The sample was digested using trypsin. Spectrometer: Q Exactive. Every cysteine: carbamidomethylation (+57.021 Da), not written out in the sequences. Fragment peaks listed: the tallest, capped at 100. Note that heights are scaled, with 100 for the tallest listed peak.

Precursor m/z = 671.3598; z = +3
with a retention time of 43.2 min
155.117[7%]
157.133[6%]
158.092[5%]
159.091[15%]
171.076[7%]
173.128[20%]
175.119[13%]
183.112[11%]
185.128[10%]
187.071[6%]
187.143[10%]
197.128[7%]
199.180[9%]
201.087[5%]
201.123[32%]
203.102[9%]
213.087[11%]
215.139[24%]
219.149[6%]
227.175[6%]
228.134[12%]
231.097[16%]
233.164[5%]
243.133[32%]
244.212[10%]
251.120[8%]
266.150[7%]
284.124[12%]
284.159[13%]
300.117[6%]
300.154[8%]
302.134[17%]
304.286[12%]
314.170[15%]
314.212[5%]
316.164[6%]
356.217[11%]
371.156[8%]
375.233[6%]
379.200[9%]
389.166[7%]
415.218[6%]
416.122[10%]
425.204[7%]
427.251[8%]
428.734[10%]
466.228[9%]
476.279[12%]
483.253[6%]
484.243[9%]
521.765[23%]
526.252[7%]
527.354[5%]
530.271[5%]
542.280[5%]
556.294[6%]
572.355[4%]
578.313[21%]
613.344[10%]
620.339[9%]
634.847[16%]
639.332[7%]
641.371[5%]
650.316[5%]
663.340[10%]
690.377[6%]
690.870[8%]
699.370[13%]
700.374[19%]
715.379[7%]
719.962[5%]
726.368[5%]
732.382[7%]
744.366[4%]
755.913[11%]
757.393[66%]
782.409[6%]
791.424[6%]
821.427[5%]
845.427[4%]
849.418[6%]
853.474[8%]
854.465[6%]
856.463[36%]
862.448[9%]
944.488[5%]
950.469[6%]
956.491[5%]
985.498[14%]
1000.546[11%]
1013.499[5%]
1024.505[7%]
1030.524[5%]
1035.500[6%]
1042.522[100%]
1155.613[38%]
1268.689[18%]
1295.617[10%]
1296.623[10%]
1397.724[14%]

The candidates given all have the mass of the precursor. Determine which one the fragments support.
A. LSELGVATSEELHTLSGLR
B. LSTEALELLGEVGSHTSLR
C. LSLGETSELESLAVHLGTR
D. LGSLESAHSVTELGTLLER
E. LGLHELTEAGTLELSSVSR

The answer is B, LSTEALELLGEVGSHTSLR. How many b and y ions match? 2 for A, 22 for B, 4 for C, 2 for D and 1 for E.

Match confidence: 99%
Peaks accounted for: 157.133 = int AL-CO, 158.092 = y1-NH3, 173.128 = a2, 175.119 = y1, 183.112 = b2-H2O, 185.128 = int AL, 187.071 = int GE, 199.180 = int LL-CO, 201.087 = int EA, 201.123 = b2, 203.102 = int TE-CO, 213.087 = int TE-H2O, 215.139 = int LE-CO, 227.175 = int LL, 231.097 = int TE, 243.133 = int LE, 284.124 = int TEA-H2O, 284.159 = b3-H2O, 300.154 = int LGE, 302.134 = int TEA, 314.170 = int EAL, 356.217 = int LEL, 375.233 = y3, 379.200 = y7++, 389.166 = int STEA, 415.218 = int TEAL, 427.251 = int ALEL, 428.734 = y8++, 476.279 = y4, 484.243 = b5-H2O, 521.765 = y10++, 578.313 = y11++, 613.344 = y5, 634.847 = y12++, 699.370 = y13++, 700.374 = y6, 726.368 = b7-H2O, 744.366 = b7, 755.913 = y14++, 757.393 = y7, 791.424 = y15++, 856.463 = y8, 985.498 = y9, 1024.505 = y10-H2O, 1042.522 = y10, 1155.613 = y11, 1268.689 = y12, 1397.724 = y13